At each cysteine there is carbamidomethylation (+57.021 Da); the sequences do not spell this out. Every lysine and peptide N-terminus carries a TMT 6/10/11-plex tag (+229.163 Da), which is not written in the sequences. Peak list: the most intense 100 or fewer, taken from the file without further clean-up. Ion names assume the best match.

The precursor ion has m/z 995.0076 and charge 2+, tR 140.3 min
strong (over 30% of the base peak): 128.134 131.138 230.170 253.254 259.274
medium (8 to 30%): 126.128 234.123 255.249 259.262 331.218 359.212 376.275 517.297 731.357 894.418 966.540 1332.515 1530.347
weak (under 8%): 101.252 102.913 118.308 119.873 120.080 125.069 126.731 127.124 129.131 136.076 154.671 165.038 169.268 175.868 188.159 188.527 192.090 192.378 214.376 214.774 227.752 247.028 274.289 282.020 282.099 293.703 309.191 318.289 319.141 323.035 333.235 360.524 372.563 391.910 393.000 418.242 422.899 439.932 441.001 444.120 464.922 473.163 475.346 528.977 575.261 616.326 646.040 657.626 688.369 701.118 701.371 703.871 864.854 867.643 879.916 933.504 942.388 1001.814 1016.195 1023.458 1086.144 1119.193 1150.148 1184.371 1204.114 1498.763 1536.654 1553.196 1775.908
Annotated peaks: y1 +K at 376.28; y2 +V at 475.35; y7 at 966.54; b1 +E at 359.21; b3 +WA at 616.33; b4 +D at 731.36; b5 +Y at 894.42; b6 +E at 1023.46; a1 at 331.22; a2 at 517.30; immonium F at 120.08; immonium Y at 136.08; whole tag at 230.17; tag reporter at 126.13; tag reporter at 127.12; tag reporter at 128.13; tag reporter at 129.13; tag reporter at 131.14
Sequence: EWADYEEGFGTVK
Confidence: high
Competing matches: none close
Molecular formula: C86[13C]8H135N17[15N]2O28 | Monoisotopic mass: 1987.9933 Da | Mass error: +3.7 ppm | Cleavages seen: 7 of 12 | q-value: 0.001 | Residues the ladder does not order: W2-A3, E7-T11

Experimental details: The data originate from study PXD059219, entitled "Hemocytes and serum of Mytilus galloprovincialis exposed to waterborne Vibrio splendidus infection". The sample is from Mytilus galloprovincialis. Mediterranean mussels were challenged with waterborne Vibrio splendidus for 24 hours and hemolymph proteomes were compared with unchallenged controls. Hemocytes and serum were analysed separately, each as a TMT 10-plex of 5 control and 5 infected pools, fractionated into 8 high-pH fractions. Sample details: run type: fraction series; material: hemocytes; tmt mix: 5 control and 5 Vibrio splendidus infected pools; fraction: high pH fraction 4. Digestion of the proteins employed trypsin. Data acquired on LTQ Orbitrap Elite.